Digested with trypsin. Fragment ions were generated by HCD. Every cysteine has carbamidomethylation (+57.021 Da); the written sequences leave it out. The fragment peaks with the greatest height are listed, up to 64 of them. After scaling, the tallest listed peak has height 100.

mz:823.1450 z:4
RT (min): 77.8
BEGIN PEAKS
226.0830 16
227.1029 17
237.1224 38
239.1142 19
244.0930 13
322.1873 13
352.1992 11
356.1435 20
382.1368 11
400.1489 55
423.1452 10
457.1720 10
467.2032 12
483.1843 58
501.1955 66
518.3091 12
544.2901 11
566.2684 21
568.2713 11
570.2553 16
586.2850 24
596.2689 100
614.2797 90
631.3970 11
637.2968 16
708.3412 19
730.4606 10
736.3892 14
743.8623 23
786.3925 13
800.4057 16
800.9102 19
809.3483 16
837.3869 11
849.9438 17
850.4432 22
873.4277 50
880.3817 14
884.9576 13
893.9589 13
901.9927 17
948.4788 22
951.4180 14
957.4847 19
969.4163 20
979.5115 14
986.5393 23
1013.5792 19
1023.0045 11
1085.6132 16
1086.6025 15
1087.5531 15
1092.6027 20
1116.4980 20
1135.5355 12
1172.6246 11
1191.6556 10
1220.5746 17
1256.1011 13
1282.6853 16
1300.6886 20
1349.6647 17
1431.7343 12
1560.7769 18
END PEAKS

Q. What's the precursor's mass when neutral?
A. 3288.551 Da, from (m/z − 1.00728) × 4.

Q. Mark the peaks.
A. 226.0830 is internal-EN-H2O | 227.1029 is internal-PE | 237.1224 is y2 | 239.1142 is internal-HT | 244.0930 is internal-EN | 322.1873 is internal-LAH | 352.1992 is internal-HTI | 356.1435 is internal-PEE | 382.1368 is b3-H2O | 400.1489 is b3 | 467.2032 is internal-SNQH | 483.1843 is b4-H2O | 501.1955 is b4 | 518.3091 is internal-PVLAH | 544.2901 is y5 | 586.2850 is a5 | 596.2689 is b5-H2O | 614.2797 is b5 | 631.3970 is internal-PVLAHI | 743.8623 is b13 2+ | 786.3925 is y7 | 800.4057 is b14 2+ | 800.9102 is b14 2+ 13C | 849.9438 is b15 2+ | 850.4432 is b15 2+ 13C | 873.4277 is y8 | 948.4788 is b17-H2O 2+ | 951.4180 is b8-H2O | 957.4847 is b17 2+ | 969.4163 is b8 | 1023.0045 is b18 2+ | 1116.4980 is y10 | 1135.5355 is b20-H2O 2+ | 1349.6647 is b12

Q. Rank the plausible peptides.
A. MMHTIPEEPVLAHIVSQMENESNQHVAAF
Confidence in the match: 99%
Other candidates: none close